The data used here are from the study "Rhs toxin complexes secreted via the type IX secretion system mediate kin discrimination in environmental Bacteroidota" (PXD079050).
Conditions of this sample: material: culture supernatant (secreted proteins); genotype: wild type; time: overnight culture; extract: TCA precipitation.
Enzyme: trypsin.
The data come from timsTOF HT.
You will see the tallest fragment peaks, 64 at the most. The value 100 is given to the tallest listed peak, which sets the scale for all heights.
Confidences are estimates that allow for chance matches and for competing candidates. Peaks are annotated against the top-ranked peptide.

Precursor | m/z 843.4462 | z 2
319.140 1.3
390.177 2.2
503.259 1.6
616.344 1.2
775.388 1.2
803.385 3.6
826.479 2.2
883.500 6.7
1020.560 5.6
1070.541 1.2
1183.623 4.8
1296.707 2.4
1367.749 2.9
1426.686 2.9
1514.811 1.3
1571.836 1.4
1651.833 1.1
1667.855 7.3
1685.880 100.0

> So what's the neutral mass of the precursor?
Subtract 1.00728 from the m/z and multiply the result by 2: 1684.878 Da.

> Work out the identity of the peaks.
319.14 b3 | 390.18 b4 | 503.26 b5 | 616.34 y5 | 775.39 a7 | 803.39 b7 | 826.48 y7 | 883.50 y8 | 1020.56 y9 | 1070.54 b10 | 1183.62 y10 | 1296.71 y11 | 1367.75 y12 | 1426.69 b13 | 1514.81 y13 | 1571.84 y14 | 1685.88 prec

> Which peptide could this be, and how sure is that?
NGFAIYHGPINQNLK (confidence 0.99)

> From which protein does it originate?
1-phosphatidylinositol phosphodiesterase (D1632_04085, A0A3M7LGE2), residues 113 to 127; number of other genes with the same peptide: 1.

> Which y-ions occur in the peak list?
y5, y7, y8, y9, y10, y11, y12, y13 and y14.